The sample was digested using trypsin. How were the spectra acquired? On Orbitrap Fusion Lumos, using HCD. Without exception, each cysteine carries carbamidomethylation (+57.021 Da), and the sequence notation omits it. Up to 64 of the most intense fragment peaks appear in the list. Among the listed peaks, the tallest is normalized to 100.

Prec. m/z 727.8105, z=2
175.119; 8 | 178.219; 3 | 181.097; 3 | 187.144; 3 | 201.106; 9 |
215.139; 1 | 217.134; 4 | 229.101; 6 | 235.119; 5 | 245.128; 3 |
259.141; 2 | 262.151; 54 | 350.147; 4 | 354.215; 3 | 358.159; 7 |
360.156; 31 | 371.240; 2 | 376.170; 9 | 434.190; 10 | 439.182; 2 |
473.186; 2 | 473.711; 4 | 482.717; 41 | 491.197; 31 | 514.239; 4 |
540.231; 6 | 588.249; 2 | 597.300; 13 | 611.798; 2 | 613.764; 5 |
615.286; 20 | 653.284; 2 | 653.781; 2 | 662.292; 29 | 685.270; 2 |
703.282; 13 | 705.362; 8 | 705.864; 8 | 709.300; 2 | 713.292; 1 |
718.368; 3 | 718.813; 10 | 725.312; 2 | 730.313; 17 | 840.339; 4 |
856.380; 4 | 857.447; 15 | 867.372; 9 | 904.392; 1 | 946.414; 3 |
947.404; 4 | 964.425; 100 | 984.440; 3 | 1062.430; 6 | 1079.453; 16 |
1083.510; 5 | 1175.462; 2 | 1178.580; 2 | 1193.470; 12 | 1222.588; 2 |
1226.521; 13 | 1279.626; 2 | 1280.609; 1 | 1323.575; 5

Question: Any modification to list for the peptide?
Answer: The answer is no.

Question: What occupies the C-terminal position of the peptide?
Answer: Arginine (R)

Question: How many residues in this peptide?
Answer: 12 amino acid residues.

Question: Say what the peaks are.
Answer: {"175.119": "y1+", "201.106": "a2+", "229.101": "b2+", "235.119": "int PH", "245.128": "y2-NH3+", "262.151": "y2+", "350.147": "int DPH", "358.159": "b3-H2O+", "360.156": "y3-NH3+", "376.170": "b3+", "434.190": "y7++", "473.186": "b4-H2O+", "473.711": "y8-H2O++", "482.717": "y8++", "491.197": "b4+", "514.239": "y4+", "540.231": "y9++", "588.249": "b5+", "613.764": "y10++", "615.286": "y5+", "653.284": "y11-H2O++", "653.781": "y11-NH3++", "662.292": "y11++", "703.282": "int PHDTHD", "709.300": "int PFDPHD", "713.292": "y6-NH3+", "725.312": "b6+", "730.313": "y6+", "840.339": "b7+", "867.372": "y7+", "946.414": "y8-H2O+", "947.404": "y8-NH3+", "964.425": "y8+", "1062.430": "y9-NH3+", "1079.453": "y9+", "1175.462": "b10-H2O+", "1193.470": "b10+", "1226.521": "y10+", "1323.575": "y11+"}

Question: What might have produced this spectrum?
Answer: MPFDPHDTHDSR
Match confidence: 0.99
Also possible: none
Probably mixed in: TLRVQGSDYSATR [z=2] - b2+ 215.139, b3+ 371.240, y5+ 597.300, y8+ 856.380, b8+ 857.447, y9+ 984.440, y10+ 1083.510, b11+ 1178.580, b12+ 1279.626